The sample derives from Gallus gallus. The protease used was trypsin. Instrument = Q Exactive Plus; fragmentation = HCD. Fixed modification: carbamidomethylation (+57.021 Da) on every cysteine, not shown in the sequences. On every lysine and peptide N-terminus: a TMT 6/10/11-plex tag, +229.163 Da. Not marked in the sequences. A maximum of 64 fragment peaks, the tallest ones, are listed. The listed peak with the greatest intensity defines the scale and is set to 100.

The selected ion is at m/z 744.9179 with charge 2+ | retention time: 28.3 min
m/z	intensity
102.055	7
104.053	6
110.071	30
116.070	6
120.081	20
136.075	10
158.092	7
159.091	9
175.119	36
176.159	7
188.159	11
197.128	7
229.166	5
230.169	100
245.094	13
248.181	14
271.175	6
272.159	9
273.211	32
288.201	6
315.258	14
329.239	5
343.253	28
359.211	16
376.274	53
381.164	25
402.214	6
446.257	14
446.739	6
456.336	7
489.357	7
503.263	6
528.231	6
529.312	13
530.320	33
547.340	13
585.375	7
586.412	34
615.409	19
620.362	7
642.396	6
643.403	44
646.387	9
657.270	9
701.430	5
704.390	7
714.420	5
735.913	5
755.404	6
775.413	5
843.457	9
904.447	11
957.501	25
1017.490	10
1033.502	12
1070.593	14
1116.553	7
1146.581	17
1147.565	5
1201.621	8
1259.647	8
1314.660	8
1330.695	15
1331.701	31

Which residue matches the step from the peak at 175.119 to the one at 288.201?
The residue matching the gap of 113.082 is leucine or isoleucine (L/I), residue mass 113.084.

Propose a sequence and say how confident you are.
LLEEENIMLR - 99%

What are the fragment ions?
ion	m/z
y1	175.119
y2	288.201
y6	775.413
y7	904.447
y8	1033.502
y9	1146.581
b1	343.253
b2	456.336
b3	585.375
b4	714.420
b5	843.457
b6	957.501
b7	1070.593
b8	1201.621
y1-NH3	158.092
y2-NH3	271.175
y3-NH3	402.214
a1	315.258
p-H2O++	735.913
imm(E)	102.055
imm(M)	104.053
whole tag	230.169

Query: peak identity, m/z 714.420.
The signal at m/z 714.420 corresponds to b4, namely the first 4 residues (LLEE), charge 1+.

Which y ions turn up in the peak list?
y1, y2, y6, y7, y8 and y9.